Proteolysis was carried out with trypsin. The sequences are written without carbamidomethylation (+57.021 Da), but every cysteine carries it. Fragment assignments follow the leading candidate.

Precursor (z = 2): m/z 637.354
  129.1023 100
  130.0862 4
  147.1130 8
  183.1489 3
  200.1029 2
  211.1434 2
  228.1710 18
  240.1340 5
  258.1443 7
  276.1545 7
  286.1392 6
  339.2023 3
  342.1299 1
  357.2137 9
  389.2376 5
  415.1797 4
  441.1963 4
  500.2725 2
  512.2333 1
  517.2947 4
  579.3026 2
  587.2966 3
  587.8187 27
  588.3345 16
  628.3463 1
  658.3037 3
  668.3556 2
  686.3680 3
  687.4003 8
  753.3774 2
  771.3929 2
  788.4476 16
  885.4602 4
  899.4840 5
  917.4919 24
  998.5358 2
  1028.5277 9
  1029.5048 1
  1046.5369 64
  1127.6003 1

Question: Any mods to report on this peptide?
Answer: No, nothing to report.

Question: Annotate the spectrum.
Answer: y1-H2O 129.1023 | y9 1046.5369 | y10^2 587.8187 | y8 917.4919 | b2 228.1710 | y5 588.3345 | y7 788.4476 | y9-H2O 1028.5277 | b3 357.2137 | y6 687.4003 | y1 147.1130 | y2-H2O 258.1443 | y2 276.1545 | y3 389.2376 | y8-H2O 899.4840 | y4 517.2947 | y1-NH3 130.0862 | b8 885.4602 | b6 686.3680 | b5 587.2966 | b3-H2O 339.2023 | y10-NH3^2 579.3026 | int. AQ 200.1029 | b2-NH3 211.1434 | b9 998.5358 | y4-NH3 500.2725 | b6-H2O 668.3556 | y9-NH3 1029.5048 | p-H2O^2 628.3463 | b10 1127.6003

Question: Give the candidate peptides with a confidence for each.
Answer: VKEETVAQIEK
How sure: confident, 99%

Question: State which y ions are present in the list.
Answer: y1, y2, y3, y4, y5, y6, y7, y8, y9 and y10.

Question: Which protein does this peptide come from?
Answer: KOW domain-containing protein (SMACR_06238, A0A8S8ZMT1), residues 362 to 372.

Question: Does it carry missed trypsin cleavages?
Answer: 1, located after K2.